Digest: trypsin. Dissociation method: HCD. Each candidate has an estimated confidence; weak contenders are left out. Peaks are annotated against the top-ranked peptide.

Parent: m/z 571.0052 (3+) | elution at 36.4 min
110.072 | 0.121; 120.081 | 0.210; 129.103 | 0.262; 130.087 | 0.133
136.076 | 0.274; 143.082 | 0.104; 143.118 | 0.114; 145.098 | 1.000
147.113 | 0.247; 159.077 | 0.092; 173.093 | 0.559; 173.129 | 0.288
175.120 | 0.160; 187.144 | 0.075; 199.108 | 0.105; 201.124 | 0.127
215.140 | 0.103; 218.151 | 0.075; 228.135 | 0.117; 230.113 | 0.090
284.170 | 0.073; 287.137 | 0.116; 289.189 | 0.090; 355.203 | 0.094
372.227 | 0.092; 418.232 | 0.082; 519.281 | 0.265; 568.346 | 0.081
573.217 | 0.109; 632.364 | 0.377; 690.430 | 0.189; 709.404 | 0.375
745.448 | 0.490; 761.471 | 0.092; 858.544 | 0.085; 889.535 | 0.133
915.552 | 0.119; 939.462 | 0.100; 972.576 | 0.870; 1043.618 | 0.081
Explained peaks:
147.113: y1+
284.170: y2+
709.404: y6+
355.203: y6++
690.430: b7+
761.471: b8+
889.535: b10+
129.103: y1-H2O+
130.087: y1-NH3+
372.227: b8-H2O++
110.072: imm(H)
Peptide: VHGVLLAAAGIPQSLHK - very likely
Elemental formula: C78H131N23O20; Calculated monoisotopic mass: 1709.9941 Da; Precursor error: -0.2 ppm; Intensity explained: 22%; Cleavages seen: 6 of 16; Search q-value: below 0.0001; Observed mass: 1709.994 Da; Order not fixed by the main ion series: V1-A7, A9-G10, P12-L15